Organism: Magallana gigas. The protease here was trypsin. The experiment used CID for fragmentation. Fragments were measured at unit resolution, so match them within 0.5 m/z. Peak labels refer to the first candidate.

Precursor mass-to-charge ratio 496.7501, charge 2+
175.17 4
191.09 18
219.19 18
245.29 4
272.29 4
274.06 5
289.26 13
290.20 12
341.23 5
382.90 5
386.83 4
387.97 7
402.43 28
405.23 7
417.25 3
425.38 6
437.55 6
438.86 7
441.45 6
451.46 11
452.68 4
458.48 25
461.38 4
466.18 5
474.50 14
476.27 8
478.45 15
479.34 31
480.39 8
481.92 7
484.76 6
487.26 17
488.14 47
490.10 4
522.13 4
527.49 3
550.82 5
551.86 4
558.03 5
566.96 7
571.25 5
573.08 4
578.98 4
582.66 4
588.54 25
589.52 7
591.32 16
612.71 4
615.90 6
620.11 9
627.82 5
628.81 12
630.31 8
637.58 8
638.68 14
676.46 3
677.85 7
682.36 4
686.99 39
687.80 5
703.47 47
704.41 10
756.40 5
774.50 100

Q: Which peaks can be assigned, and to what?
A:
175.17,y1 +R
289.26,y2 +N
402.43,y3 +I
588.54,y4 +W
703.47,y5 +D
774.50,y6 +A
219.19,b2 +AF
290.20,b3 +A
405.23,b4 +D
591.32,b5 +W
191.09,a2
676.46,a6
488.14,p-H2O++
589.52,y4 M+1

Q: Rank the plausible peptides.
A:
  AFADWINR - 99%

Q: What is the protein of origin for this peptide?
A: Plastin-3 (CGI_10020447, K1R2D6), residues 23 to 30 (not unique: other genes encoding it, 3).

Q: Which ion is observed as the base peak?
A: The ion y6 gives the peak at m/z 774.50; it corresponds to the last 6 residues (ADWINR), charge 1+.

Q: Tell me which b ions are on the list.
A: b2, b3, b4 and b5.